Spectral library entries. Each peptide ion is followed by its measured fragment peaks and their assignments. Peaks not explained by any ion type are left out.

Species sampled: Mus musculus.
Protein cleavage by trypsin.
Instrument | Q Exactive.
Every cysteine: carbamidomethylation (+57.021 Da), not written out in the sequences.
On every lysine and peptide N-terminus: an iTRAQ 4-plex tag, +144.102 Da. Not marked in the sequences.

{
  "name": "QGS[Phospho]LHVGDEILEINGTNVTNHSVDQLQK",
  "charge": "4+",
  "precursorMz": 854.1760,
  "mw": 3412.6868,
  "peakList": [[101.071,5,"immonium Q"],[102.055,9,"immonium E"],[110.072,63,"immonium H"],[145.109,20,"cleaved tag"],[173.056,8,"int. GD"],[215.139,13,"int. EI-CO"],[243.134,17,"int. EI"],[291.215,41,"y1"],[302.099,10,"int. GDE"],[325.181,45,"b5-H3PO4++"],[374.169,35,"b5++"],[399.212,20,"b3-H3PO4"],[401.166,9,"int. VGDE"],[401.264,12,"y2-H2O"],[402.246,20,"y2-NH3"],[403.226,12,"b7-H3PO4++"],[419.273,16,"y2"],[423.704,11,"b6++"],[452.214,5,"b7++"],[460.740,64,"b8-H3PO4++"],[509.728,41,"b8++"],[512.295,43,"b4-H3PO4"],[525.261,90,"b9-H3PO4++"],[532.358,23,"y3"],[574.249,100,"b9++"],[581.804,35,"b10-H3PO4++"],[630.789,28,"b10++"],[638.342,10,"b11-H3PO4++"],[642.404,7,"y4-H2O"],[643.391,20,"y4-NH3"],[649.355,26,"b5-H3PO4"],[657.350,8,"y10++"],[660.416,24,"y4"],[702.866,22,"b12-H3PO4++"],[747.327,9,"b5"],[748.425,9,"b6-H3PO4"],[775.444,22,"y5"],[874.507,14,"y6"],[891.447,9,"y15-NH3++"],[899.955,9,"y15++"],[900.459,11,"y15++ M+1"],[920.471,7,"b8-H3PO4"],[961.545,27,"y7"],[1049.509,8,"b9-H3PO4"],[1098.603,16,"y8"],[1212.642,13,"y9"],[1313.697,14,"y10"]]
}
Assignment confidence: 0.98

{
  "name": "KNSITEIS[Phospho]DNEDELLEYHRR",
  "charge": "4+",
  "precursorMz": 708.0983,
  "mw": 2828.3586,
  "peakList": [[102.055,35,"immonium E"],[110.072,21,"immonium H"],[112.087,13,"immonium R-NH3"],[145.109,19,"cleaved tag"],[175.119,71,"y1"],[187.144,16,"int. IT-CO"],[215.139,25,"int. IT"],[231.097,8,"int. TE"],[266.179,17,"b2++"],[300.689,51,"b3-H2O++"],[309.694,100,"b3++"],[357.231,19,"b4-H2O++"],[366.236,34,"b4++"],[407.755,40,"b5-H2O++"],[416.760,15,"b5++"],[472.276,19,"b6-H2O++"],[481.282,28,"b6++"],[493.780,26,"y7++"],[531.349,14,"b2"],[549.295,15,"y8-H2O++"],[558.298,36,"y8++"],[558.803,38,"y8++ M+1"],[600.369,25,"b3-H2O"],[614.317,16,"y4-NH3"],[615.815,22,"y9++"],[631.343,17,"y4"],[737.358,63,"y11++"],[743.356,18,"y5-NH3"],[829.377,25,"y13-H3PO4++"],[856.437,17,"y6-NH3"],[885.926,24,"y14-H3PO4++"],[950.442,8,"y15-H3PO4++"],[1000.966,22,"y16-H3PO4++"]]
}
Assignment confidence: 0.95

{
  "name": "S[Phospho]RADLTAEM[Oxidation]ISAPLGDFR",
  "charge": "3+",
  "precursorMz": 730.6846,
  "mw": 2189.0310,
  "peakList": [[102.055,13,"immonium E"],[112.087,2,"immonium R-NH3"],[120.081,18,"immonium F"],[145.108,3,"cleaved tag"],[158.093,6,"y1-NH3"],[173.092,4,"int. TA"],[175.119,24,"y1"],[183.149,12,"int. PL-CO"],[201.087,7,"int. AE"],[211.144,7,"int. PL"],[259.075,6,"int. EM[Oxidation]-H2O"],[268.165,2,"int. PLG"],[277.086,11,"int. EM[Oxidation]"],[278.652,7,"b4-H3PO4++"],[305.161,7,"y2-NH3"],[322.187,100,"y2"],[327.640,11,"b4++"],[352.690,7,"y6++"],[383.193,10,"int. PLGD"],[384.180,5,"b5++"],[385.719,3,"b6-H3PO4++"],[421.237,6,"b7-H3PO4++"],[425.701,38,"b6-H2O++"],[434.706,8,"b6++"],[461.221,9,"b7-H2O++"],[470.225,3,"b7++"],[485.757,22,"b8-H3PO4++"],[494.236,5,"y4"],[534.745,12,"b8++"],[556.297,17,"b4-H3PO4"],[559.274,12,"b9-H3PO4++"],[607.318,6,"y5"],[654.273,5,"b4"],[669.380,14,"b5-H3PO4"],[687.346,3,"y6-NH3"],[704.372,41,"y6"],[767.354,3,"b5"],[775.411,14,"y7"],[841.466,12,"b7-H3PO4"],[862.441,38,"y8"],[970.507,21,"b8-H3PO4"],[975.526,10,"y9"],[1058.561,2,"y10-CH4SO"]]
}
Assignment confidence: 0.99